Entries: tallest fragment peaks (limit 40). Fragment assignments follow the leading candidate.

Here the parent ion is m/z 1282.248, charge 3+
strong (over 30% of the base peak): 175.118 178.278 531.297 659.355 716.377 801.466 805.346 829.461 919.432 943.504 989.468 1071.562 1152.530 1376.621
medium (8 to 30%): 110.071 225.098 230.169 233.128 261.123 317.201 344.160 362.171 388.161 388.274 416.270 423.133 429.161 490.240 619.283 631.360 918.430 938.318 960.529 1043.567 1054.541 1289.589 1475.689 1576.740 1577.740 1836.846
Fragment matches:
175.12  y1 +R
490.24  y3 +WE
619.28  y4 +E
805.35  y6 +GE
918.43  y7 +I
989.47  y8 +A
1152.53  y9 +Y
1289.59  y10 +H
1376.62  y11 +S
1475.69  y12 +V
1576.74  y13 +T
1836.85  y15 +PY
317.20  b1 +[+229.1629]-S
416.27  b2 +V
531.30  b3 +D
659.36  b4 +Q
716.38  b5 +G
829.46  b6 +L
943.50  b7 +N
1071.56  b8 +Q
1054.54  b8-NH3
388.27  a2
631.36  a4
801.47  a6
1043.57  a8
225.10  internal-SH
233.13  internal-PY-CO
261.12  internal-PY
344.16  internal-PYT-H2O
362.17  internal-PYT
388.16  internal-SHY
423.13  internal-C[+57.0215]FD
429.16  internal-PTDD
110.07  immonium H
230.17  tag ion
1577.74  y13 13C
Leading candidate: [+229.1629]-SVDQGLNQPTDDSC[+57.0215]FDPYTVSHYAIGEEWER
How sure: 99%
PTMs: a TMT 6/10/11-plex tag on the N-terminus and carbamidomethylation on C14
Calculated mass: 3843.7162 Da
Matched intensity: 90%
Bond coverage: 20 of 30
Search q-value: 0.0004
Observed mass: 3843.722 Da
Residues the ladder does not order: P9-D16, P17-Y18, G26-E27, W29-E30

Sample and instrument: The study covers Canis lupus familiaris and Angiostrongylus vasorum. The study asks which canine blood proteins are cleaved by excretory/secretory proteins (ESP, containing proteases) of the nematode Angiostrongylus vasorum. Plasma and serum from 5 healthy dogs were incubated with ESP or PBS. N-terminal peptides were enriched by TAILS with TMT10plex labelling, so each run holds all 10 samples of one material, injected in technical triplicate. Recorded for this sample: material: plasma (citrate); health: healthy; tmt channels: Angiostrongylus vasorum ESP-treated and PBS control, 5 dogs each; extract: post-polymer N-terminal peptides (TAILS). Proteolytic enzyme: trypsin. Spectra from Orbitrap Fusion Lumos, fragmentation method HCD.